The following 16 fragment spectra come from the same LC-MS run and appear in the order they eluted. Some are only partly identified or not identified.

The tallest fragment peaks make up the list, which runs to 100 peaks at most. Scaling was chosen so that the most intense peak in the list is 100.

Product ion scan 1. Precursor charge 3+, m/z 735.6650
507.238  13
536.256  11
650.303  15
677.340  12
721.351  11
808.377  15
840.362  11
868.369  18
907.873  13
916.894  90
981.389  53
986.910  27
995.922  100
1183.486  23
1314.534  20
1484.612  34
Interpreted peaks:
* 995.92 = y19++
* 916.89 = y17++
* 981.39 = y9+
* 1484.61 = y14+
* 986.91 = y19-H2O++
* 1183.49 = y11+
* 1314.53 = y12+
* 868.37 = y16++
* 650.30 = y6+
* 907.87 = y17-H2O++
* 536.26 = y5+
* 721.35 = b7+
Candidates, best first:
* TIASPGH(cam)GIMAMDESNATC(cam)GK [long shot]
Observed mass: 2203.973 Da

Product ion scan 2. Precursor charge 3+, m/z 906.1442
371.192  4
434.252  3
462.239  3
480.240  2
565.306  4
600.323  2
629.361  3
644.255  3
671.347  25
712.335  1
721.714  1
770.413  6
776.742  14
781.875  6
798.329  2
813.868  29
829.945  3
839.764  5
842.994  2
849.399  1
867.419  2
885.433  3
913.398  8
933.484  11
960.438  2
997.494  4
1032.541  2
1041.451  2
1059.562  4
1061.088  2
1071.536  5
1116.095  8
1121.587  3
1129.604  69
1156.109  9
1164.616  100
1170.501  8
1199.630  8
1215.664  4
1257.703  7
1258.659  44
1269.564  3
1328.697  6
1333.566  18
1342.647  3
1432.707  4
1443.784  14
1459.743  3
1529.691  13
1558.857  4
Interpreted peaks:
* 1164.62 = y21++
* 1129.60 = y10+
* 1258.66 = y23++
* 671.35 = y6+
* 1443.78 = y13+
* 933.48 = y8+
* 1156.11 = y21-NH3++
* 1116.10 = y20++
* 1257.70 = y11+
* 770.41 = y7+
* 565.31 = y10++
* 371.19 = b4-H2O+
* 1342.65 = b13-H2O+
* 1459.74 = b14+
* 644.26 = int. PNSETD
* 629.36 = y11++
* 1032.54 = y9+
* 842.99 = y15++
Candidates, best first:
* SISTPNSETDKISVKPVYVPTSPNR [very likely]
PTMs: none
Calculated mass: 2715.4079 Da
Precursor mass error: +1.0 ppm
Matched intensity: 64%
Bond coverage: 11 of 24
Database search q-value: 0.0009
Observed mass: 2715.411 Da
Specificity: one end was not made by the enzyme

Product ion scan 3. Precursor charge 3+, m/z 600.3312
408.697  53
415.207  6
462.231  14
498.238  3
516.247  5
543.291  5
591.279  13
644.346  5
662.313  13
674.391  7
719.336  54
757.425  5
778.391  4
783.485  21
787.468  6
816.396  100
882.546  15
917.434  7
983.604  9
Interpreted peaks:
* 816.40 = y8+
* 719.34 = y7+
* 408.70 = y8++
* 783.49 = b7+
* 882.55 = b8+
* 462.23 = y4+
* 662.31 = y6+
* 591.28 = y5+
* 983.60 = b9+
* 917.43 = y9+
* 516.25 = int. PSMVT
* 778.39 = y15-NH3++
Candidates, best first:
* ILLKPSMVTPGAEATDR [very likely]
PTMs: none
Calculated mass: 1797.9659 Da
Precursor mass error: +3.3 ppm
Matched intensity: 89%
Bond coverage: 7 of 16
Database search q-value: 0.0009
Observed mass: 1797.972 Da
Specificity: one end was not made by the enzyme

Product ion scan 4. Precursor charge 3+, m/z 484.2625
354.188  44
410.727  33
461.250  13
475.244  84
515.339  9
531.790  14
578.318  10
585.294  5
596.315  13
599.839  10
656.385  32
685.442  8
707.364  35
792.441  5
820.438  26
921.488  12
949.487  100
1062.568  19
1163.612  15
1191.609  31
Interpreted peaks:
* 949.49 = y8+
* 475.24 = y8++
* 410.73 = y7++
* 820.44 = y7+
Candidates, best first:
* FQPKEPRFAAMK via the M+1 peak [toss-up]
Observed mass: 1449.766 Da (M+1 peak)

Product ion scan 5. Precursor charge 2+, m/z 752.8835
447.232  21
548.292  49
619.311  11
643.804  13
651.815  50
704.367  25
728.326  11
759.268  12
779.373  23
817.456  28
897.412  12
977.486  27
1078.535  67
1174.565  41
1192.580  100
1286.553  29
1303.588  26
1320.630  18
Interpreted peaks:
* 1192.58 = y10+
* 1078.54 = y9+
* 651.82 = y11-H2O++
* 548.29 = y5+
* 1174.57 = y10-H2O+
* 817.46 = y7+
* 977.49 = y8+
* 1303.59 = y11-NH3+
* 704.37 = y6+
* 447.23 = y4+
* 1320.63 = y11+
Candidates, best first:
* ALQNTC(cam)LK(fo)TWGGK [very likely]
PTMs: carbamidomethylation on C6 and formylation on K8
Calculated mass: 1503.7504 Da
Precursor mass error: +1.4 ppm
Matched intensity: 80%
Bond coverage: 8 of 12
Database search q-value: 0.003
Observed mass: 1503.752 Da

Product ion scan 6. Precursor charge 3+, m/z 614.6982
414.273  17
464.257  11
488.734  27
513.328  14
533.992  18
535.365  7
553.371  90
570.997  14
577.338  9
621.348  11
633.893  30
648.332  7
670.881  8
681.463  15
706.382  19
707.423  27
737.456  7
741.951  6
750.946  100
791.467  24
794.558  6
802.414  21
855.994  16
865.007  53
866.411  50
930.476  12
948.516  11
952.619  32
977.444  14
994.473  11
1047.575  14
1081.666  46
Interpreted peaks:
* 750.95 = y13++
* 553.37 = y5+
* 865.01 = y15++
* 1081.67 = y10+
* 952.62 = y9+
* 633.89 = y11++
* 707.42 = y12++
* 791.47 = y14-H2O++
* 855.99 = y15-H2O++
* 681.46 = y6+
* 741.95 = y13-H2O++
* 794.56 = y7+
Candidates, best first:
* IEVSFK(cam)EGTLKPPVIK [likely]
Observed mass: 1841.073 Da

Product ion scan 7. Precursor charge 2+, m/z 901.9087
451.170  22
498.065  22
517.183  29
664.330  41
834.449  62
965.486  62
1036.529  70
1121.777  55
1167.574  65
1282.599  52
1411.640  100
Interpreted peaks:
* 1411.64 = b14+
* 1036.53 = b11+
* 1167.57 = b12+
* 965.49 = b10+
* 834.45 = b9+
* 1282.60 = b13+
Candidates, best first:
* TIASPGHGIMAMDESNAT [very likely]
PTMs: none
Calculated mass: 1801.7975 Da
Precursor mass error: +3.0 ppm
Matched intensity: 71%
Bond coverage: 6 of 17
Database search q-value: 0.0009
Observed mass: 1801.803 Da
Specificity: one end was not made by the enzyme

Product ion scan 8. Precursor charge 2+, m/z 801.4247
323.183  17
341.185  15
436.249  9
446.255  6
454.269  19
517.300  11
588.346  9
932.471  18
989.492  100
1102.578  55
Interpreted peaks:
* 989.49 = y10+
* 1102.58 = y11+
* 932.47 = y9+
* 517.30 = y4+
Candidates, best first:
* VTAIDLGGSGVDTRQL [likely]
Observed mass: 1600.835 Da

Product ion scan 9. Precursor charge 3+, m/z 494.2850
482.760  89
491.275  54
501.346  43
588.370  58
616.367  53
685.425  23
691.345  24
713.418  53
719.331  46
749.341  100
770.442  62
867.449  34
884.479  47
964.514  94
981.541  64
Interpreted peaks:
* 964.51 = y10-NH3+
* 482.76 = y10-NH3++
* 981.54 = y10+
* 770.44 = y8+
* 491.28 = y10++
* 616.37 = y6+
* 713.42 = y7+
* 884.48 = y9+
* 501.35 = y5+
* 867.45 = y9-NH3+
Candidates, best first:
* TVVSIPNGPS(fo)ALAVK [long shot]
Observed mass: 1479.833 Da

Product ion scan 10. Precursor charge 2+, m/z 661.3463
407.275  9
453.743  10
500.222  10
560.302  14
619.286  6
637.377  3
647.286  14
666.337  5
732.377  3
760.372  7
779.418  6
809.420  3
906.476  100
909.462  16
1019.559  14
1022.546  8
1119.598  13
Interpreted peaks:
* 906.48 = y8+
* 1019.56 = y9+
* 647.29 = int. PGDMVF
* 500.22 = int. PGDMV
* 453.74 = y8++
* 809.42 = y7+
* 637.38 = y5+
Candidates, best first:
* SSQLPGDMVFIK [very likely]
PTMs: none
Calculated mass: 1320.6748 Da
Precursor mass error: +2.5 ppm
Matched intensity: 64%
Bond coverage: 4 of 11
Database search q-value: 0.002
Observed mass: 1320.678 Da
Specificity: one end was not made by the enzyme

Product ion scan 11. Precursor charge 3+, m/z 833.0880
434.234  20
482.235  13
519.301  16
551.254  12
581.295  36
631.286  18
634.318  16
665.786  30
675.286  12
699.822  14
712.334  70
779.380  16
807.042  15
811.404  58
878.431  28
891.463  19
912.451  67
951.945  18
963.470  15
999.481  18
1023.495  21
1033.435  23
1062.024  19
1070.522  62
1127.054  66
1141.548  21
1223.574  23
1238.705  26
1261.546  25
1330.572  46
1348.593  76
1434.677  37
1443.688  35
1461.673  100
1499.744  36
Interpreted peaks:
* 712.33 = y6+
* 912.45 = y8+
* 1127.05 = y21++
* 1070.52 = y20++
* 811.40 = y7+
* 581.30 = y5+
* 1499.74 = y14+
* 1141.55 = y10+
Candidates, best first:
* ELLSETVSHGTSLTQTVMFDTAK via the M+2 peak [very likely]
PTMs: none
Calculated mass: 2494.2261 Da
Matched intensity: 37%
Bond coverage: 8 of 22
Observed mass: 2496.242 Da (M+2 peak)

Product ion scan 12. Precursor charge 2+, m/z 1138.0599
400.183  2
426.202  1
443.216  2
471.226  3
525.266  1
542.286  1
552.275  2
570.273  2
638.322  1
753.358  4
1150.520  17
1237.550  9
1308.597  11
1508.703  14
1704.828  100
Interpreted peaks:
* 1704.83 = y16+
* 1150.52 = y10+
* 1508.70 = y14+
* 1308.60 = y12+
* 1237.55 = y11+
* 753.36 = y6+
* 471.23 = b5+
* 552.28 = b6-H2O+
* 400.18 = b4+
Candidates, best first:
* GLNDAVPVSIASPGQDGSWEFK via the M+1 peak [very likely]
PTMs: none
Calculated mass: 2273.0964 Da
Matched intensity: 95%
Bond coverage: 8 of 21
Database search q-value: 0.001
Observed mass: 2274.105 Da (M+1 peak)

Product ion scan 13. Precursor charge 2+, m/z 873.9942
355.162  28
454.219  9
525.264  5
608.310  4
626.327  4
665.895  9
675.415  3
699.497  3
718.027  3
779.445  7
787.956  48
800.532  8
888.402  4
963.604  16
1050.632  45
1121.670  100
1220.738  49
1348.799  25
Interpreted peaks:
* 1121.67 = y9+
* 1220.74 = y10+
* 787.96 = y13++
* 1050.63 = y8+
* 355.16 = int. PEQ
* 1348.80 = y11+
* 963.60 = y7+
* 665.90 = y11-H2O++
* 800.53 = y6+
* 779.45 = y13-NH3++
* 626.33 = b6+
* 608.31 = b6-H2O+
* 699.50 = y5+
Candidates, best first:
* ATPEQVASYTLK(cam)LLR [likely]
Observed mass: 1745.974 Da

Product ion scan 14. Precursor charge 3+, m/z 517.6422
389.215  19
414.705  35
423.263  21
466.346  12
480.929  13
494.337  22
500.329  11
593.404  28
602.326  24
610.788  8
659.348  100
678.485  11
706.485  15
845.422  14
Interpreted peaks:
* 659.35 = y7+
* 414.71 = y8-NH3++
* 593.40 = b6+
* 602.33 = y6+
* 494.34 = int. PLILG
* 389.22 = y4+
* 706.49 = b7+
* 845.42 = y8+
Candidates, best first:
* VPLILGIWGGK(fo)GQGK [toss-up]
Observed mass: 1549.905 Da

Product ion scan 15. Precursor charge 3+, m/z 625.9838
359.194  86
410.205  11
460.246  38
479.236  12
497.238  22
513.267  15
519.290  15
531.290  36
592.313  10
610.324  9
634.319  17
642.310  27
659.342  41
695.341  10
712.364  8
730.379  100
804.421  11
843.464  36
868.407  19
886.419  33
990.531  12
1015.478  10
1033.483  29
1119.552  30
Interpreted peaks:
* 730.38 = y7+
* 359.19 = y3+
* 659.34 = y6+
* 460.25 = y4+
* 843.46 = y8+
* 531.29 = y5+
* 886.42 = b8+
* 1033.48 = b9+
* 642.31 = y6-NH3+
* 497.24 = b5-H2O+
* 868.41 = b8-H2O+
* 513.27 = y5-H2O+
* 990.53 = y9+
* 410.21 = b4-H2O+
* 1015.48 = b9-H2O+
* 610.32 = b6-H2O+
* 712.36 = y7-H2O+
Candidates, best first:
* EIGQSLEEFLAQATPDK [very likely]
PTMs: none
Calculated mass: 1874.9262 Da
Precursor mass error: +1.8 ppm
Matched intensity: 84%
Bond coverage: 7 of 16
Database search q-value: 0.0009
Observed mass: 1874.930 Da
Specificity: one end was not made by the enzyme

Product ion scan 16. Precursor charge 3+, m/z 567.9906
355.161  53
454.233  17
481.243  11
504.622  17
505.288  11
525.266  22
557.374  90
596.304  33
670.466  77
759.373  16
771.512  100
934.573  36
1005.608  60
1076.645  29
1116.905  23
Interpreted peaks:
* 771.51 = y6+
* 557.37 = y4+
* 670.47 = y5+
* 1005.61 = y8+
* 355.16 = int. PEQ
* 934.57 = y7+
* 596.30 = int. PEQVAA
* 1076.65 = y9+
* 525.27 = int. PEQVA
* 454.23 = int. PEQV
Candidates, best first:
* ATPEQVAAYTLK(fo)LLR [toss-up]
Observed mass: 1700.950 Da

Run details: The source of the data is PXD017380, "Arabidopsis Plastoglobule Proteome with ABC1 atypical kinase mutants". Organism(s): Arabidopsis thaliana. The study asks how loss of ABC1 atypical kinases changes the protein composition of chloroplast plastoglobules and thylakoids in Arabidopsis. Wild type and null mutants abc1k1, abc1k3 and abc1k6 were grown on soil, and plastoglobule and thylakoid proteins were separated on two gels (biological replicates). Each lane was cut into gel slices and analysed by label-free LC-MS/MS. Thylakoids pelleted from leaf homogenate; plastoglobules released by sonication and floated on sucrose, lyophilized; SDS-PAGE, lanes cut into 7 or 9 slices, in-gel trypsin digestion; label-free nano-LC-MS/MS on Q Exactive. For digestion, trypsin was used. The data come from Q Exactive.